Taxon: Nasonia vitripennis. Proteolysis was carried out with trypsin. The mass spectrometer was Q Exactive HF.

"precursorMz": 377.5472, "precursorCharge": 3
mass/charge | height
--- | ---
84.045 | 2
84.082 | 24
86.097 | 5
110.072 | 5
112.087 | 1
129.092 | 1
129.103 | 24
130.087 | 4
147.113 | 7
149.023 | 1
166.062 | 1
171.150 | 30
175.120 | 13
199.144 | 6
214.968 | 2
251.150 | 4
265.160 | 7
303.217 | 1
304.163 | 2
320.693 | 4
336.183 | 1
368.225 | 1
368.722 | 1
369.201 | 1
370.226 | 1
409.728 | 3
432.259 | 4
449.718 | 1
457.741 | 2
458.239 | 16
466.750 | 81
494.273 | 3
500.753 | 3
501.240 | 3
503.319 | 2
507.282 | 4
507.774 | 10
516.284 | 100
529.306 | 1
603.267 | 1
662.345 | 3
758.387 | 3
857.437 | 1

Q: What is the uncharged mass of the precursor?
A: 1129.620 Da, obtained as 3 × (m/z − 1.00728).

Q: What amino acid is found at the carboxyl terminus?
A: Arginine, i.e. R.

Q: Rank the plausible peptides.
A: VVNRTEKER - near certain

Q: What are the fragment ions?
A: y1 = 175.120, y2 = 304.163, y3 = 432.259, y5 = 662.345, y6^2 = 409.728, y7^2 = 466.750, y8^2 = 516.284, b2 = 199.144, y7-H2O^2 = 457.741, y7-NH3^2 = 458.239, y8-H2O^2 = 507.282, y8-NH3^2 = 507.774, a2 = 171.150, internal NRTE = 501.240, Imm-E-H2O = 84.045, Imm-K-NH3 = 84.082, Imm-R-NH3 = 112.087